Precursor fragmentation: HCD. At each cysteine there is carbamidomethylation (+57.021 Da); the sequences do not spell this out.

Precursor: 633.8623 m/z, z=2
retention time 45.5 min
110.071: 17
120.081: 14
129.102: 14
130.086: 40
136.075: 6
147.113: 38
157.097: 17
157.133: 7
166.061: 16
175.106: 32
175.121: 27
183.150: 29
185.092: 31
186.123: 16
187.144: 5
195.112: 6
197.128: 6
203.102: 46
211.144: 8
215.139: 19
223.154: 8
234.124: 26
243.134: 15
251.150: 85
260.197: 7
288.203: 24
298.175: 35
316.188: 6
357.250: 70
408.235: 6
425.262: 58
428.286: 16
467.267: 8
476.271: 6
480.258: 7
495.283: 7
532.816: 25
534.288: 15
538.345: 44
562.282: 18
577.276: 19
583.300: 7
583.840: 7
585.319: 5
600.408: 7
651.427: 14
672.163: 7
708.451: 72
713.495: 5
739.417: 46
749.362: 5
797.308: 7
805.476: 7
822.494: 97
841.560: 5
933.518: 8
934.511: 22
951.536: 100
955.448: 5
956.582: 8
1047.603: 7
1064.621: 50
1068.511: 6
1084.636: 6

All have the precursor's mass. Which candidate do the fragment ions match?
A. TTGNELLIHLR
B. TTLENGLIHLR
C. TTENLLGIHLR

Chosen: B (TTLENGLIHLR). How many b and y ions match? 8 for A, 13 for B and 8 for C.

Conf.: 0.99
Matched peaks: 951.536 -> y8+, 822.494 -> y7+, 251.150 -> internal-IH, 708.451 -> y6+, 425.262 -> y3+, 1064.621 -> y9+, 203.102 -> b2+, 538.345 -> y4+, 298.175 -> b3-H2O+, 175.106 -> a2+, 185.092 -> b2-H2O+, 175.121 -> y1+, 532.816 -> y9++, 288.203 -> y2+, 934.511 -> y8-NH3+, 215.139 -> internal-TL, 110.071 -> imm H, 243.134 -> internal-LE, 651.427 -> y5+, 933.518 -> y8-H2O+, 223.154 -> internal-IH-CO, 467.267 -> y8-H2O++, 1047.603 -> y9-NH3+, 197.128 -> internal-TL-H2O, 408.235 -> y3-NH3+, 476.271 -> y8++, 316.188 -> b3+, 187.144 -> internal-TL-CO